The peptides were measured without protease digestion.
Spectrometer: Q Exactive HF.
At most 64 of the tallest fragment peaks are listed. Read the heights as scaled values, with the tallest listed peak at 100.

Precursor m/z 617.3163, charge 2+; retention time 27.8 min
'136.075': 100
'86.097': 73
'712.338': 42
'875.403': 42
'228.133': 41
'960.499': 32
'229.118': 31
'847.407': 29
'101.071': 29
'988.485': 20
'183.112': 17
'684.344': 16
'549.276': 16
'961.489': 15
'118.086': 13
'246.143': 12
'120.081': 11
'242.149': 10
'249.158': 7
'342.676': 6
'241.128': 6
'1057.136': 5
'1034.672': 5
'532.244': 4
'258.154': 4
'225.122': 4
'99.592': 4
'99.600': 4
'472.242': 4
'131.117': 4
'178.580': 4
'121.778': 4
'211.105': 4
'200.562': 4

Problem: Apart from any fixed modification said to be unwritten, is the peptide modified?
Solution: Negative.

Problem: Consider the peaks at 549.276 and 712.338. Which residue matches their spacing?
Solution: The gap is 163.062, which matches tyrosine (Y), residue mass 163.063.

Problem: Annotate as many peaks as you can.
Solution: 118.09 y1 +V, 246.14 y2 +Q, 258.15 b2 +TR, 549.28 b4 +YQ, 712.34 b5 +Y, 875.40 b6 +Y, 988.49 b7 +L, 228.13 y2-H2O, 229.12 y2-NH3, 241.13 b2-NH3, 532.24 b4-NH3, 684.34 a5, 847.41 a6, 242.15 int(LQ), 86.10 L/I immonium, 101.07 Q immonium, 136.08 Y immonium

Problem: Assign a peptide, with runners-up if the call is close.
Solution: {"TRYQYYLQV": "almost certain"}

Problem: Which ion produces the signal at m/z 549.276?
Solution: The ion b4 accounts for m/z 549.276: the first 4 residues (TRYQ), charge 1+.

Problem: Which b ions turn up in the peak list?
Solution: b2, b4, b5, b6 and b7.

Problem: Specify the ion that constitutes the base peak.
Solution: Assignment for m/z 136.075: Y immonium, i.e. the immonium ion of tyrosine.

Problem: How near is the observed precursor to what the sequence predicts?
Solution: Calculated m/z 617.3168 implies an error of -0.7 ppm.